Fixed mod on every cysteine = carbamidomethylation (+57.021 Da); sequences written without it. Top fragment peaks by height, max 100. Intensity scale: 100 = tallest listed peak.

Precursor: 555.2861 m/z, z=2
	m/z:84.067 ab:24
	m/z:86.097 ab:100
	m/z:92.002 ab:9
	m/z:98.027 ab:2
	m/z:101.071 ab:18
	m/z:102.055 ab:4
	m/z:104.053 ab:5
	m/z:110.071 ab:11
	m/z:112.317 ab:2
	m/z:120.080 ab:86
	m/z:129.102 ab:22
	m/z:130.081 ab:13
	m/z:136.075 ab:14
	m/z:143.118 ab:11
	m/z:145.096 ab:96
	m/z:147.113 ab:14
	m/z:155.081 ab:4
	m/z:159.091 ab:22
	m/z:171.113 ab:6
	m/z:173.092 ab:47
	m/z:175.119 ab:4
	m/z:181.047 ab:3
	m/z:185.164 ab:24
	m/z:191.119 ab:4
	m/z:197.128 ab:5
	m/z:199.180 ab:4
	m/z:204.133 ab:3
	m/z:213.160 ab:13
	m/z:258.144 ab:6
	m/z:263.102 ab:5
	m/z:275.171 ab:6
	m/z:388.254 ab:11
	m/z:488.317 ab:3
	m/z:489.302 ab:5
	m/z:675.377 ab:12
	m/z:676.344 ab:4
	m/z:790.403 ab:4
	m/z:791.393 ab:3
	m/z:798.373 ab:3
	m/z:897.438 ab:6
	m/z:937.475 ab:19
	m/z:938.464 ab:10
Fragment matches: 147.113 y1 +K | 275.171 y2 +Q | 388.254 y3 +L | 489.302 y4 +T | 675.377 y5 +W | 790.403 y6 +D | 937.475 y7 +F | 173.092 b2 +TA | 129.102 y1-H2O | 258.144 y2-NH3 | 155.081 b2-H2O | 145.096 a2 | 263.102 internal FD | 86.097 imm(L/I) | 101.071 imm(Q) | 120.080 imm(F) | 159.091 imm(W)
Best match: TAFDWTLQK, probability 99%
Modifications: none
Monoisotopic mass: 1108.5553 Da
Bond coverage: 7 of 8
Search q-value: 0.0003

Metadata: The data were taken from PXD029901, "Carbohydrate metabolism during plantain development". Sample from Musa AAB Group. For digestion, trypsin was used. For these measurements the instrument was Q Exactive.